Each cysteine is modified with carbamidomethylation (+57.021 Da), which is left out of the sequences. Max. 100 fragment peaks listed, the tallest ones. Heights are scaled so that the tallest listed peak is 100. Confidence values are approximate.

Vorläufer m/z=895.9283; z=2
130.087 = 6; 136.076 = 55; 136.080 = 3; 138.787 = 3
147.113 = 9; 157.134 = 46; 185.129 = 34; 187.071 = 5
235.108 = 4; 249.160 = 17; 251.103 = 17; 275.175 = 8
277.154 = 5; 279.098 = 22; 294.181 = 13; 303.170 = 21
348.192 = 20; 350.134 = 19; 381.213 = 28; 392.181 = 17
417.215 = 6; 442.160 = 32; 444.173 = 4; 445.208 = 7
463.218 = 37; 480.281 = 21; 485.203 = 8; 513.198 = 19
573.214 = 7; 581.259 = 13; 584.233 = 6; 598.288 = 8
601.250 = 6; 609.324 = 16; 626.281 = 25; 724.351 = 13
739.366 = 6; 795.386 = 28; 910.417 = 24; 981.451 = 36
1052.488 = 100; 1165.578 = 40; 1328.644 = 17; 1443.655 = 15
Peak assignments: {"y1-NH3": 130.087, "immonium Y": 136.076, "y1": 147.113, "a2": 157.134, "b2": 185.129, "internal AD": 187.071, "internal SF": 235.108, "internal YD-CO": 251.103, "y2-NH3": 277.154, "internal YD": 279.098, "y2": 294.181, "b3": 348.192, "y3": 381.213, "internal IYD": 392.181, "internal YDY": 442.160, "b4-H2O": 445.208, "b4": 463.218, "y4": 480.281, "a5": 598.288, "y5": 609.324, "b5": 626.281, "y6": 724.351, "b6": 739.366, "y7": 795.386, "y8": 910.417, "y9": 981.451, "y10": 1052.488, "y11": 1165.578, "y12": 1328.644, "y13": 1443.655}
Peptide: AIYDYIAADADEVSFK
How sure: high
PTMs: none
Chemical formula: C82H119N17O28
Theoretical neutral mass: 1789.8410 Da
Matched intensity: 84%
Bonds covered: 14 of 15
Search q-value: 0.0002

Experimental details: Sample from Mus musculus. Recorded for this sample: material: soleus muscle fiber sarcoplasm, laser-microdissected; extract: tryptic digest. Digested with trypsin. For these measurements the instrument was Q Exactive.